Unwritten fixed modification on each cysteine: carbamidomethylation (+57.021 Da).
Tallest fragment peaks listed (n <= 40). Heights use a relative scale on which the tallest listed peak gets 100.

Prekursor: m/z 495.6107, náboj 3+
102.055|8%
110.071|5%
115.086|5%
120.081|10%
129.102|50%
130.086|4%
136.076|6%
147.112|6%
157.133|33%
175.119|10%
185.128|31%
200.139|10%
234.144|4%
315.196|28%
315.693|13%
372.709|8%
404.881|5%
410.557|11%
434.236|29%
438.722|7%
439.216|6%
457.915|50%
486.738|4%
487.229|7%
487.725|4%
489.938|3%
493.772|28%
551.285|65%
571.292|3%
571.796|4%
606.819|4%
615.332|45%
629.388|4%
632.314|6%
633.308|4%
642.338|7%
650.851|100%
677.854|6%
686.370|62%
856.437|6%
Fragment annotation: immonium E = 102.055, a2 = 157.133, y1 = 175.119, b2 = 185.128, internal AK = 200.139, y5^2 = 315.196, y6^2 = 372.709, y10^3 = 410.557, y11^3 = 434.236, y12^3 = 457.915, precursor-NH3^3 = 489.938, y8^2 = 493.772, y9^2 = 551.285, y10-NH3^2 = 606.819, y10^2 = 615.332, y5 = 629.388, y11-NH3^2 = 642.338, y11^2 = 650.851, y12-NH3^2 = 677.854, y12^2 = 686.370, b8 = 856.437
Possible peptides:
#1 LAAKDLEDANRLR, near certain, 99%
Modified residues: none; Monoisotopic mass: 1483.8107 Da; Cleavages seen: 8 of 12; Neutral mass: 1483.810 Da; Order taken from the database: L6-E7, A9-L12

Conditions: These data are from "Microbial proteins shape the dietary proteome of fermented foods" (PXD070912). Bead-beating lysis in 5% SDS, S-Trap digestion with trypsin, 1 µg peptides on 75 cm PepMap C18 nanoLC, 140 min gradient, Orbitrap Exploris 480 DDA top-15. Experimental condition: material: tempeh; extract: SDS lysate, S-Trap tryptic peptides. Proteins were digested with trypsin. Note that the data were acquired on Orbitrap Exploris 480 with HCD fragmentation.